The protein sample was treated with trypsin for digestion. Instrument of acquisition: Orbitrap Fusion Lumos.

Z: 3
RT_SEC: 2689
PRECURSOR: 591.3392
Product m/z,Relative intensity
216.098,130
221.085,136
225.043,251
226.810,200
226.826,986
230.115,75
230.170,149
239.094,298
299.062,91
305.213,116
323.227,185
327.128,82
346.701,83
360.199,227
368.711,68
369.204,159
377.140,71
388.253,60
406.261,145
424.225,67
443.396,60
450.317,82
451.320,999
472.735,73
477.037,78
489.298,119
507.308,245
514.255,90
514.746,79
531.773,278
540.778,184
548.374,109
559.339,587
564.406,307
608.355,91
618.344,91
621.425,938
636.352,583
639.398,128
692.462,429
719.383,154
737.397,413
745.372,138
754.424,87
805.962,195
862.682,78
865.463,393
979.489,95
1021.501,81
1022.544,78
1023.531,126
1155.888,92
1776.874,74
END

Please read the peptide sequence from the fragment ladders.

The neutral mass calculated from the precursor m/z 591.3392 and charge 3+ is 1770.996 Da.

Beginning at water plus a proton (19.018), read the y ions from the C-terminus:
y1 451.320: +432.302 = K(+304.21)
y2 564.406: +113.086 = L/I
y3 621.425: +57.019 = G
y4 692.462: +71.037 = A
Beyond the last y ion, up to the whole peptide (MH+): 1079.54 = an unread stretch

b series read N-terminus first; origin at a proton (1.007):
b1 406.261: +405.254 = T with the terminal +304.21
b2 507.308: +101.047 = T
b3 636.352: +129.044 = E
b4 737.397: +101.045 = T
b5 865.463: +128.066 = Q
b6 979.489: +114.026 = N

Between the cleavages of b 979.489 and y 692.462, by the precursor mass: 101.06 = T

For the matched peptide, (tmtpro)-TTETQNTAGLK(tmtpro), the calculated mass is 1770.997 Da. The steps do not tell L from I, so the letters chosen there are not shown by the ladders.

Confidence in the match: 99%
Fragment ions: int NT (216.10) | int TQ (230.12) | whole tag (305.21) | y5-H2O++ (388.25) | b1 (406.26) | y1 (451.32) | b2-H2O (489.30) | b2 (507.31) | y2 (564.41) | a3 (608.36) | b3-H2O (618.34) | y3 (621.43) | b3 (636.35) | y4 (692.46) | b4-H2O (719.38) | b4 (737.40) | b5 (865.46) | b6 (979.49)